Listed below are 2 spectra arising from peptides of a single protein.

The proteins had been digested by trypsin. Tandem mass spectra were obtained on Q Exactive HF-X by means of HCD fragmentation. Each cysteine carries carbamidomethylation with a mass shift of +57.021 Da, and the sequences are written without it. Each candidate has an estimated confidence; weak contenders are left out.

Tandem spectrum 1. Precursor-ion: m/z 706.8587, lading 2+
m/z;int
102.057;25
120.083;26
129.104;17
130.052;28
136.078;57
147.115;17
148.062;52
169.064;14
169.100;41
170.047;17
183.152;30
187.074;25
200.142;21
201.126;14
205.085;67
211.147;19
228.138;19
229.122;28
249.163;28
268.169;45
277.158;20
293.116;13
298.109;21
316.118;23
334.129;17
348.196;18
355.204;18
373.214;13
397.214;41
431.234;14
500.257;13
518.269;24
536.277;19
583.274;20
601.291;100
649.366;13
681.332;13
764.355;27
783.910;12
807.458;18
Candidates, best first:
  YLSTALYPAVEGE - near certain
Assigned peaks: 102.057 (immonium E) | 130.052 (y1-H2O) | 136.078 (immonium Y) | 148.062 (y1) | 169.100 (int PA) | 187.074 (y2-H2O) | 201.126 (int LS) | 205.085 (y2) | 229.122 (int VE) | 249.163 (a2) | 268.169 (int PAV) | 277.158 (b2) | 316.118 (y3-H2O) | 334.129 (y3) | 348.196 (int ALY) | 373.214 (int LSTA) | 397.214 (int PAVE) | 431.234 (int YPAV) | 518.269 (b5-H2O) | 536.277 (b5) | 583.274 (y6-H2O) | 601.291 (y6) | 649.366 (b6) | 764.355 (y7)

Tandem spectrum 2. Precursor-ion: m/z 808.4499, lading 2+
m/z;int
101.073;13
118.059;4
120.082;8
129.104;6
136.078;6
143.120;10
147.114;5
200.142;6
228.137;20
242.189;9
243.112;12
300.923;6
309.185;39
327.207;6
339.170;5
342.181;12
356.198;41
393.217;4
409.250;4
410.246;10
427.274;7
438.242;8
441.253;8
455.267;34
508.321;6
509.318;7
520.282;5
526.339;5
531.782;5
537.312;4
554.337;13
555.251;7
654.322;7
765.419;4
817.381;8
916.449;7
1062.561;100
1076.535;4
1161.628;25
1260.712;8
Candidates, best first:
  LNQVVPAEAADVYVK - near certain
Assigned peaks: 101.073 (immonium Q) | 129.104 (y1-H2O) | 136.078 (immonium Y) | 147.114 (y1) | 200.142 (a2) | 228.137 (b2) | 243.112 (int NQ) | 327.207 (int QVV) | 339.170 (b3-NH3) | 342.181 (int NQV) | 356.198 (b3) | 409.250 (y3) | 427.274 (a4) | 438.242 (b4-NH3) | 441.253 (int NQVV) | 455.267 (b4) | 508.321 (y4) | 526.339 (a5) | 531.782 (y10^2) | 537.312 (b5-NH3) | 554.337 (b5) | 555.251 (int PAEAAD) | 765.419 (y7) | 1062.561 (y10) | 1161.628 (y11)

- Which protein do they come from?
  Cysteine synthase (cysK, A0AAW8R609, Carnobacterium divergens).

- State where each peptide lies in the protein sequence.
  LNQVVPAEAADVYVK (20-34), YLSTALYPAVEGE (299-311).

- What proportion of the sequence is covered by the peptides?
  28 of the 311 residues, or 9%.